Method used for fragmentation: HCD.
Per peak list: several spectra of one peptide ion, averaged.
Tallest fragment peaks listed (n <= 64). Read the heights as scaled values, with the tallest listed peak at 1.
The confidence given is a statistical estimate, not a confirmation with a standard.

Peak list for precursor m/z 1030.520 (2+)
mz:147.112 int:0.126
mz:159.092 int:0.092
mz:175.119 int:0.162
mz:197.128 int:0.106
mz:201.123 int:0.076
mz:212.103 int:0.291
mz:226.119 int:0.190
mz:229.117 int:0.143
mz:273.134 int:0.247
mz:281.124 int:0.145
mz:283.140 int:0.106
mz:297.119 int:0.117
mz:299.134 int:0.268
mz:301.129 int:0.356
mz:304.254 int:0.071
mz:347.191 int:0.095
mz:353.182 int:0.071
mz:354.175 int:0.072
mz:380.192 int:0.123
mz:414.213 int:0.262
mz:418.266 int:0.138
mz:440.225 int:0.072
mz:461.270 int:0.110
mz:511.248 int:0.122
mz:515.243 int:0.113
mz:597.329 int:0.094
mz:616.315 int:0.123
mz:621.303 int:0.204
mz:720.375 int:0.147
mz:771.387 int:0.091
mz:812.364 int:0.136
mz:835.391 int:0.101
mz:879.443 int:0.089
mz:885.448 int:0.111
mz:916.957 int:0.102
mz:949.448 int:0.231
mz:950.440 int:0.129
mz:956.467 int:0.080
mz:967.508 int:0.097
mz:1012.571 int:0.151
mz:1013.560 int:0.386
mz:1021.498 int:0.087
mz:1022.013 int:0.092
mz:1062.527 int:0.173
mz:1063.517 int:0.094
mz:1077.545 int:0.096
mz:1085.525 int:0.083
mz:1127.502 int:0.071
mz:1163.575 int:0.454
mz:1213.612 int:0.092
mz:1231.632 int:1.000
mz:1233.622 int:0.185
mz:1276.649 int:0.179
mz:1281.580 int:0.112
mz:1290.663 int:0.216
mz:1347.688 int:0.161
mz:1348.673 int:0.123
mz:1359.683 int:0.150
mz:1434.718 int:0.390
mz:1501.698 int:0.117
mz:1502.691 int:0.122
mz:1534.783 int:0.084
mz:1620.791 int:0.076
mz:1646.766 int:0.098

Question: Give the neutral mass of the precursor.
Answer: Applying (m/z − 1.00728) × 2 yields 2059.025 Da.

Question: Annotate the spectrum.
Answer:
147.112: y1 +K
461.270: y5
621.303: y6 +C[Carbamidomethyl]
720.375: y7 +V
835.391: y8 +D
949.448: y9 +N
1062.527: y10 +I
1163.575: y11 +T
1276.649: y12 +I
1347.688: y13 +A
1434.718: y14 +S
1620.791: y16 +SV
916.957: y18 2+ +PN[Deamidated]
440.225: b5
879.443: b10-H2O
1021.498: prec-H2O 2+
1022.013: prec-NH3 2+
950.440: y9 M+1
1063.517: y10 M+1
1348.673: y13 M+1

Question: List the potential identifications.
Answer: GGLPN[Deamidated]SVSAITINDVC[Carbamidomethyl]GSGLK
Est. probability: 0.99

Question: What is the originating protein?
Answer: Probable acetyl-CoA acetyltransferase (yqeF, Q46939), residues 73 to 93.

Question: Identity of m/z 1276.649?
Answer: m/z 1276.649 corresponds to y12, i.e. the last 12 residues (ITINDVCGSGLK), charge 1+.

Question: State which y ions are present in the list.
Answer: y1, y5, y6, y7, y8, y9, y10, y11, y12, y13, y14, y16 and y18.

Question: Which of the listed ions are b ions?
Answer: b5.